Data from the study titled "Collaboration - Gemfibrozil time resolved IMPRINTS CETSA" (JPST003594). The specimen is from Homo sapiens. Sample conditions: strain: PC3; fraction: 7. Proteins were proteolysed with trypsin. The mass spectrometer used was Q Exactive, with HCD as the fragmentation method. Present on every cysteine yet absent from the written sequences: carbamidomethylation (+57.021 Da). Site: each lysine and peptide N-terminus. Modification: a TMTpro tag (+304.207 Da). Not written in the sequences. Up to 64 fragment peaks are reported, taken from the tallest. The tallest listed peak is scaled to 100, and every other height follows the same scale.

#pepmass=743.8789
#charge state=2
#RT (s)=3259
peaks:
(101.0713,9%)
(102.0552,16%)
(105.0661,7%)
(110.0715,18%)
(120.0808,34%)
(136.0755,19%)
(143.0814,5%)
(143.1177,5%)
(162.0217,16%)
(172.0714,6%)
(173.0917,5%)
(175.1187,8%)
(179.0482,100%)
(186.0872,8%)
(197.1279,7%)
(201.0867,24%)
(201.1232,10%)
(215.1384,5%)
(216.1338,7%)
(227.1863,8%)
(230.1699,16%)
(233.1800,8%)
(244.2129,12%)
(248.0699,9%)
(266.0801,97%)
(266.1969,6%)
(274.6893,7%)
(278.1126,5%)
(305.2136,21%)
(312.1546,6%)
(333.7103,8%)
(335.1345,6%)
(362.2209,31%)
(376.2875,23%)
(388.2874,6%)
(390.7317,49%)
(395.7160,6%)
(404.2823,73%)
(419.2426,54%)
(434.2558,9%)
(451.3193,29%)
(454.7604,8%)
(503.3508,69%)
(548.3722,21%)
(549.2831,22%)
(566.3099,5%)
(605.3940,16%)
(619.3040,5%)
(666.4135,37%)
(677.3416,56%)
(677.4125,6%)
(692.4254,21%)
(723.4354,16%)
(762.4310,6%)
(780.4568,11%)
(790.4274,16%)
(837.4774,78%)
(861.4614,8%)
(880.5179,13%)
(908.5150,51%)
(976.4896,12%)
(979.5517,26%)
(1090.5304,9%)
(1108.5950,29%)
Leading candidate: VVYGGGAAEISC
Reliability: 99%
Alternatives: -
PTMs: only the fixed ones; Theoretical neutral mass: 1485.7458 Da; Error: -1.7 ppm; Share of listed intensity explained: 57%; Bonds covered: 11 of 11; Observed mass: 1485.743 Da; Order not fixed by the main ion series: none
Labelled peaks: 179.0482 y1, 266.0801 y2, 404.2823 b1, 503.3508 b2, 666.4135 b3, 723.4354 b4, 780.4568 b5, 837.4774 b6, 908.5150 b7, 979.5517 b8, 1108.5950 b9, 248.0699 y2-H2O, 376.2875 a1, 880.5179 a7, 143.0814 internal AA, 172.0714 internal GGG, 173.0917 internal AE-CO, 186.0872 internal GGA, 201.0867 internal AE, 201.1232 internal IS, 278.1126 internal YGG, 335.1345 internal YGGG, 102.0552 immonium E, 136.0755 immonium Y, 305.2136 intact tag